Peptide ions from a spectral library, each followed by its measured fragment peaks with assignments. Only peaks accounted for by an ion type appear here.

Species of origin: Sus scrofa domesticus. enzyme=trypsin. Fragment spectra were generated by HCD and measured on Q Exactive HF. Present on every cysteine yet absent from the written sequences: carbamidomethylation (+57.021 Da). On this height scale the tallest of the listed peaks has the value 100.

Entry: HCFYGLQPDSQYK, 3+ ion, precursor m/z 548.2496
120.081 5 "imm. F"; 129.102 12 "y1-H2O"; 130.087 5 "y1-NH3"; 133.043 2 "imm. C(cam)"; 136.076 23 "imm. Y"
143.118 13 "internal GL-CO"; 147.113 8 "y1"; 171.112 3 "internal GL"; 175.071 3 "internal DS-CO"; 185.092 7 "internal PD-CO"
203.066 2 "internal DS"; 213.087 13 "internal PD"; 216.098 9 "internal SQ"; 242.150 3 "internal LQ"; 270.102 3 "a2"
280.111 5 "internal CF-CO"; 282.109 4 "internal PDS-H2O"; 292.166 3 "y2-H2O"; 298.097 38 "b2"; 299.173 2 "internal GLQ"
300.120 9 "internal PDS"; 304.617 4 "b4^2+"; 308.105 6 "internal CF"; 310.176 17 "y2"; 313.115 3 "internal DSQ-H2O"
331.126 4 "internal DSQ"; 333.129 3 "b5^2+"; 369.177 23 "y6^2+"; 379.162 3 "internal SQY"; 420.225 4 "y3-H2O"
421.208 7 "y3-NH3"; 424.201 11 "y7-H2O^2+"; 427.154 15 "b3-H2O"; 428.178 23 "internal QPDS"; 438.236 4 "y3"
445.165 21 "b3"; 471.173 4 "internal CFY"; 525.268 39 "y4"; 528.194 5 "internal CFYG"; 580.236 5 "a4"
591.240 9 "internal PDSQY"; 608.229 9 "b4"; 637.255 12 "a5"; 640.293 21 "y5"; 647.242 5 "b5-H2O"
665.250 97 "b5"; 719.331 6 "y6-H2O"; 737.346 100 "y6"; 750.338 19 "a6"; 760.327 3 "b6-H2O"
778.335 32 "b6"; 847.400 3 "y7-H2O"; 848.379 19 "y7-NH3"; 906.401 3 "b7"
Certainty: secure

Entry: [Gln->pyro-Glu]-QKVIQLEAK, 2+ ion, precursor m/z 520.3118
72.081 19 "imm. V"; 84.045 9 "a1"; 84.081 38 "imm. K-NH3"; 86.097 83 "imm. L/I"; 101.071 6 "imm. Q"
102.055 11 "imm. E"; 129.102 100 "y1-H2O"; 130.086 17 "y1-NH3"; 147.113 31 "y1"; 200.140 6 "y2-H2O"
218.150 35 "y2"; 222.123 18 "b2-H2O"; 240.134 56 "b2"; 311.207 9 "a3"; 321.192 21 "b3-H2O"
329.183 10 "y3-H2O"; 339.202 39 "b3"; 341.216 7 "internal VIQ"; 347.192 9 "y3"; 355.235 4 "internal IQL"
371.196 6 "internal QLE"; 424.291 8 "a4"; 442.231 4 "internal QLEA"; 452.287 9 "b4"; 460.277 18 "y4"
484.276 3 "internal IQLE"; 570.329 8 "y5-H2O"; 571.311 15 "y5-NH3"; 588.335 20 "y5"; 701.420 22 "y6"
800.489 13 "y7"
Certainty: secure

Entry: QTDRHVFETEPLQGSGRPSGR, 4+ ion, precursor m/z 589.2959
175.119 8 "y1"; 232.142 5 "y2"; 319.653 9 "b5^2+"; 360.676 11 "b6-NH3^2+"; 387.206 10 "y8^2+"
451.234 9 "y9^2+"; 507.771 8 "y10^2+"; 556.302 100 "y11^2+"; 584.792 17 "precursor-H2O^4+"; 585.041 29 "precursor-NH3^4+"
585.296 22 "precursor-NH3^4+ 13C"; 621.273 13 "b5-NH3"; 638.304 25 "b5"; 671.347 27 "y13^2+"; 726.865 7 "y14-H2O^2+"
735.870 23 "y14^2+"; 742.702 11 "y20^3+"; 756.383 10 "y8-NH3"; 809.404 20 "y15^2+"
Certainty: secure

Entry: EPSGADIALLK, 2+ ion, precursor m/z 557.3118
84.045 14 "imm. E-H2O"; 84.081 28 "imm. K-NH3"; 86.097 100 "imm. L/I"; 88.040 4 "imm. D"; 101.071 12 "internal GA-CO"
102.055 9 "a1"; 117.066 20 "internal SG-CO"; 127.050 3 "internal SG-H2O"; 129.066 6 "internal GA"; 129.102 44 "y1-H2O"
130.086 34 "y1-NH3"; 145.061 51 "internal SG"; 147.113 71 "y1"; 157.097 6 "internal PS-CO"; 157.134 5 "internal IA-CO"
159.077 4 "internal AD-CO"; 185.093 10 "internal PS"; 185.128 12 "internal IA"; 187.072 4 "internal AD"; 199.107 16 "a2"
201.123 9 "internal DI-CO"; 209.092 92 "b2-H2O"; 216.097 12 "internal SGA"; 227.103 5 "b2"; 229.118 12 "internal DI"
242.187 8 "y2-H2O"; 244.093 6 "internal GAD"; 260.197 55 "y2"; 296.124 20 "b3-H2O"; 298.213 10 "internal IAL"
300.155 38 "internal ADI"; 331.125 23 "internal SGAD"; 353.145 45 "b4-H2O"; 357.178 3 "internal GADI"; 371.194 9 "internal ADIA"
373.281 29 "y3"; 413.240 24 "internal DIAL"; 424.182 17 "b5-H2O"; 435.261 3 "y9-H2O^2+"; 444.318 34 "y4"
484.278 5 "y10-NH3^2+"; 492.788 11 "y10^2+"; 539.208 22 "b6-H2O"; 652.290 7 "b7-H2O"; 672.429 57 "y6"
723.331 4 "b8-H2O"; 743.466 25 "y7"; 800.487 29 "y8"; 887.521 38 "y9"
Certainty: secure